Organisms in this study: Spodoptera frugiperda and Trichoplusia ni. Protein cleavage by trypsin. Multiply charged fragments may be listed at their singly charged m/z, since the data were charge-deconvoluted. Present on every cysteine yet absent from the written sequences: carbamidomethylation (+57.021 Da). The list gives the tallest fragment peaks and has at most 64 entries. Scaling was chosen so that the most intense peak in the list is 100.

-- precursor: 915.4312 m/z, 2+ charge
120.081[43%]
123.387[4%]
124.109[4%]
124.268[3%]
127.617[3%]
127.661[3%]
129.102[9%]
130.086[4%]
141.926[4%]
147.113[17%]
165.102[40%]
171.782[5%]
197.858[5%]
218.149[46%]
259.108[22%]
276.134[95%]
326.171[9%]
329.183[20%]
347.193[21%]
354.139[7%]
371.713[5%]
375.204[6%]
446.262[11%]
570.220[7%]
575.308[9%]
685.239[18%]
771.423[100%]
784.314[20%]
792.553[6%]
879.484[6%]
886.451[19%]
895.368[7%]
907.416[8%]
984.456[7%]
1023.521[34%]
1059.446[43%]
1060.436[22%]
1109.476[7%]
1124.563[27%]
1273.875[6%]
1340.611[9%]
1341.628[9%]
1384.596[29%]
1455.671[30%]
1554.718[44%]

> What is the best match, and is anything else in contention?
FQVDSETHDPVEVEAK - 0.99

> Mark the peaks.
{"147.11": "y1 +K", "218.15": "y2 +A", "347.19": "y3 +E", "446.26": "y4 +V", "575.31": "y5 +E", "771.42": "y7 +PV", "886.45": "y8 +D", "1023.52": "y9 +H", "1124.56": "y10 +T", "1340.61": "y12 +SE", "1455.67": "y13 +D", "1554.72": "y14 +V", "276.13": "b2 +FQ", "375.20": "b3 +V", "1059.45": "b9", "1384.60": "b12 +PVE", "129.10": "y1-H2O", "130.09": "y1-NH3", "329.18": "y3-H2O", "259.11": "b2-NH3", "326.17": "int. PVE", "354.14": "int. THD", "120.08": "immonium F"}

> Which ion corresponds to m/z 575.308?
At m/z 575.308 the ion is y5, which denotes the last 5 residues (EVEAK), charge 1+.

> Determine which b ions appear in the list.
b2, b3, b9 and b12.